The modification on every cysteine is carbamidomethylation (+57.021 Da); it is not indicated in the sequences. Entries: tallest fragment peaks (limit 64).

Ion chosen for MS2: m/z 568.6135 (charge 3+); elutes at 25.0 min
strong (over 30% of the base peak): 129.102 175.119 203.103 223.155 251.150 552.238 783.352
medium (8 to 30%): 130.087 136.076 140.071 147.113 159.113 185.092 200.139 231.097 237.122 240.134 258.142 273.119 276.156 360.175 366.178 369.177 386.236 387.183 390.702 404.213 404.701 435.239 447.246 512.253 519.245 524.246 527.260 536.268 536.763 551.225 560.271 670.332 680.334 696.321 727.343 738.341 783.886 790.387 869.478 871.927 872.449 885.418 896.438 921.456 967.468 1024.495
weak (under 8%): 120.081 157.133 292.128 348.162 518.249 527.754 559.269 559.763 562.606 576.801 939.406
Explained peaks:
ion	m/z
y1 +K	147.113
y2 +E	276.156
y3 +Q	404.213
y5 +EY	696.321
y6 +S	783.352
y7 +L	896.438
y8 +A	967.468
y9 +G	1024.495
y10++ +K	576.801
y13++ +DGE	727.343
y14++ +L	783.886
b2 +HL	251.150
b3 +D	366.178
b5 +GE	552.238
b6 +K	680.334
b8++ +GA	404.701
y1-H2O	129.102
y1-NH3	130.087
y2-H2O	258.142
y3-NH3	387.183
b3-H2O	348.162
b7-H2O++	360.175
b8-H2O	790.387
b11-H2O++	560.271
a2	223.155
a5	524.246
parent-H2O+++	562.606
int YQ	292.128
Imm-Y	136.076
Putative peptide: HLDGEKGALSEYQEK (confidence 99%)
Modified residues: none
Theoretical neutral mass: 1702.8162 Da
Error: +1.4 ppm
Share of listed intensity explained: 59%
Cleavages seen: 12 of 14
Neutral mass: 1702.819 Da

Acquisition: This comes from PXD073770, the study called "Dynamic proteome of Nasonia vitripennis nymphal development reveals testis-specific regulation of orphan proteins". Taxon: Nasonia vitripennis. Digestion enzyme: trypsin. Run on Q Exactive HF.